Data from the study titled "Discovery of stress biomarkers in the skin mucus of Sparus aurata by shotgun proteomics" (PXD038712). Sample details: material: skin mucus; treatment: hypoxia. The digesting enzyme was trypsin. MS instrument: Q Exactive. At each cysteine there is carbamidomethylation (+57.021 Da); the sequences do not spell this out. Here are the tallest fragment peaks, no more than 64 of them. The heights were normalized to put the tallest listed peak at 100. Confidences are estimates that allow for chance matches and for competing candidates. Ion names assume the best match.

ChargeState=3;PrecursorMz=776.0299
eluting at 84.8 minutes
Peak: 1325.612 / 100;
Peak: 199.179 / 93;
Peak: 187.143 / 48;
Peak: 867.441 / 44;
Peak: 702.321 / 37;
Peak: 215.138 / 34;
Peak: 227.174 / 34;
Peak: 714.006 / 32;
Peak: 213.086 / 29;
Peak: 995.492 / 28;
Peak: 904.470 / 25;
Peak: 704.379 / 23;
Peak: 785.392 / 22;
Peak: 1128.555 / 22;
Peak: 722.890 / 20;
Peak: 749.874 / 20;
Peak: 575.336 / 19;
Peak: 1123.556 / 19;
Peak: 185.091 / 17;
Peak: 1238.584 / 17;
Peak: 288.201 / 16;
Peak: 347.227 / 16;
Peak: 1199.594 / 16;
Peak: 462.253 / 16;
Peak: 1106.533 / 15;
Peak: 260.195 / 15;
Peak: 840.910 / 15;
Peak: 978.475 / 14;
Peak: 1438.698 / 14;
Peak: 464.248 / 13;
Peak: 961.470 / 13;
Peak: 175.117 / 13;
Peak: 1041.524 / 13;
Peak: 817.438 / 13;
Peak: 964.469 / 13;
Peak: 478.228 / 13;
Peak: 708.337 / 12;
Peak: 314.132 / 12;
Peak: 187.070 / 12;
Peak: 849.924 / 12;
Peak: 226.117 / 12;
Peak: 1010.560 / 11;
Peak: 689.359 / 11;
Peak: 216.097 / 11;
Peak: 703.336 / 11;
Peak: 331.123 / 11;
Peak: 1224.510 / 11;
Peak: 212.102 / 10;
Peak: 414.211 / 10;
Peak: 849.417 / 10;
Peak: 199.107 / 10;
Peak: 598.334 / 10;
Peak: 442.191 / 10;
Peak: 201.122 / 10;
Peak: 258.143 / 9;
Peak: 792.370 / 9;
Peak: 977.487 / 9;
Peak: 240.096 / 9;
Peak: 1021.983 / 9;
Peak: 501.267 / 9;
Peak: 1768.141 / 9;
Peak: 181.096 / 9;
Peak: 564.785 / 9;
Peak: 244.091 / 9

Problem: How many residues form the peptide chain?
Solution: Residues: 22.

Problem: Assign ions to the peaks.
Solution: 175.12 is y1, 288.20 is y2, 817.44 is y7, 904.47 is y8, 1041.52 is y9, 1128.56 is y10, 564.79 is y10(2+), 1199.59 is y11, 749.87 is y14(2+), 785.39 is y15(2+), 849.42 is y16(2+), 964.47 is y18(2+), 1021.98 is y19(2+), 714.01 is y20(3+), 187.07 is b2, 840.91 is y16-17(2+), 849.92 is y16(2+) 13C

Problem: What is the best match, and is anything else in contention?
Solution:
* ADPDTEQAAEVASHSSLEAELR, probability 99%
Further peaks fit a co-eluting peptide: ILSDQQYEIDSLK (2+), giving 227.17 is b2, 260.20 is y2, 347.23 is y3, 462.25 is y4, 575.34 is y5, 704.38 is y6, 867.44 is y7, 995.49 is y8, 1123.56 is y9, 1238.58 is y10, 1325.61 is y11, 1438.70 is y12